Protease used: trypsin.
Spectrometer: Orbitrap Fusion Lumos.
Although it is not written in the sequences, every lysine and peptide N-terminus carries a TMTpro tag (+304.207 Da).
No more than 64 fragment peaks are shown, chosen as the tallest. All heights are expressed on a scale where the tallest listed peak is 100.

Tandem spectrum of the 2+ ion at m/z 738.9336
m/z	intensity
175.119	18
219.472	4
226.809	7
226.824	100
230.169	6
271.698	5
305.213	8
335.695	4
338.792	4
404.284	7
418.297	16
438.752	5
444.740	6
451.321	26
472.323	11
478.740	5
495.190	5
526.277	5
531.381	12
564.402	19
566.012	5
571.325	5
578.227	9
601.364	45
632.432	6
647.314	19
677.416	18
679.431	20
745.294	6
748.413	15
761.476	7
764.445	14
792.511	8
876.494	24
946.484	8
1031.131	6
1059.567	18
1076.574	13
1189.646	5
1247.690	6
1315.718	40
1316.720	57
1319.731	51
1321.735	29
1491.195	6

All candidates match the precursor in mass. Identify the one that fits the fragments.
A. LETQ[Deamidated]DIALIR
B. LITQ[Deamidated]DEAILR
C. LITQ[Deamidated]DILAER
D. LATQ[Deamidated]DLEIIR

Choice B (LITQ[Deamidated]DEAILR).

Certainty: secure, 99%
Explained peaks: y(1) (175.12), whole tag (305.21), b(1) (418.30), y(4) (472.32), b(2) (531.38), y(5) (601.36), b(3) (632.43), b(4) (761.48), b(5) (876.49), y(8) (946.48), y(9) (1059.57), b(7) (1076.57), b(8) (1189.65)